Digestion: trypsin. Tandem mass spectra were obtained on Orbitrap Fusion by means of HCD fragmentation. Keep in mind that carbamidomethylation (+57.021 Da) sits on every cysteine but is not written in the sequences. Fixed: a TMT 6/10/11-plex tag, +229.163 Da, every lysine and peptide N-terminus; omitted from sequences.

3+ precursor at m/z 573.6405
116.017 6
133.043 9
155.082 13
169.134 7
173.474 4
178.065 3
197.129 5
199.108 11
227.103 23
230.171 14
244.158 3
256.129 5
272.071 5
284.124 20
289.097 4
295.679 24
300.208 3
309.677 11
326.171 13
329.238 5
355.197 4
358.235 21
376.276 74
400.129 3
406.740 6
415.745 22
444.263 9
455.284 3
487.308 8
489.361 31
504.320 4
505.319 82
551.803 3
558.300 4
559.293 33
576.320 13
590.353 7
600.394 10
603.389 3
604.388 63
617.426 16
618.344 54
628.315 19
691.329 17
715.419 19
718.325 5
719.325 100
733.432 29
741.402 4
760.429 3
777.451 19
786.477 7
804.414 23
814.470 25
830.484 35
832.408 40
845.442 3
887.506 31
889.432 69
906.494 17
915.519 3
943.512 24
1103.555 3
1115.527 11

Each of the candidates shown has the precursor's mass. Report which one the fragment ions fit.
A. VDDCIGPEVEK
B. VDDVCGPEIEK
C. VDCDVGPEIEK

Answer: A
Count of matched b and y ions: 14 for A, 5 for B and 6 for C.

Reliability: almost certain
Peak assignments:
133.04  imm(C(cam))
155.08  internal-GP
199.11  internal-PE-CO
227.10  internal-PE
230.17  whole tag
244.16  y2-H2O 2+
284.12  internal-GPE
326.17  internal-PEV
329.24  b1
376.28  y1
406.74  y5-H2O 2+
415.75  y5 2+
444.26  b2
487.31  y2-H2O
505.32  y2
559.29  b3
604.39  y3
691.33  a4
715.42  y4-H2O
719.33  b4
733.43  y4
804.41  a5
830.48  y5
832.41  b5
887.51  y6
889.43  b6
1115.53  b8
Another precursor seems to contribute: QPYPVECQLK (3+, m/z 573.99): b2 455.28, y2 489.36, b3 618.34, y4 777.45, b5 814.47, y5 906.49, b6 943.51